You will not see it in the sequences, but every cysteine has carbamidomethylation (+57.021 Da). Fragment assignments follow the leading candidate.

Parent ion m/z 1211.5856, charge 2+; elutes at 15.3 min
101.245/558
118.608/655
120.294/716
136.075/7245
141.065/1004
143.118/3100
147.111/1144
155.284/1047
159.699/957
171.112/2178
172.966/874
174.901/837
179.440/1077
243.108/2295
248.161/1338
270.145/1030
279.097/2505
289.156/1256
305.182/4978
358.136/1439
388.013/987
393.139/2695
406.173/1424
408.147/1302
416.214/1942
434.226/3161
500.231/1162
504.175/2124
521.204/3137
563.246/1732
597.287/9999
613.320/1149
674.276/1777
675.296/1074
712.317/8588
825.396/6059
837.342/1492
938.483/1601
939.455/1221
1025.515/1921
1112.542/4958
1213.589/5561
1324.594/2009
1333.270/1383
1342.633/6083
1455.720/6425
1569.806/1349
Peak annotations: 147.111 = y1 | 248.161 = y2 | 305.182 = y3 | 434.226 = y4 | 597.287 = y5 | 712.317 = y6 | 825.396 = y7 | 938.483 = y8 | 1025.515 = y9 | 1112.542 = y10 | 1213.589 = y11 | 1342.633 = y12 | 1455.720 = y13 | 171.112 = b2 | 563.246 = b5 | 416.214 = y4-18 | 674.276 = b6-17 | 837.342 = b7-17 | 143.118 = a2 | 243.108 = int NQ | 279.097 = int YD | 358.136 = int DNQ | 393.139 = int YDN | 406.173 = int NQY | 136.075 = immonium Y
Assignment: AVYDNQYLLETSSLLDYEGTK - 99%
Theoretical neutral mass: 2421.1588 Da
Precursor mass error: -0.9 ppm
Matched intensity: 77%
Backbone bonds with an ion: 15 of 20
Measured neutral mass: 2421.157 Da

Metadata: The proteins had been digested by trypsin. Acquisition was done on Orbitrap Fusion Lumos.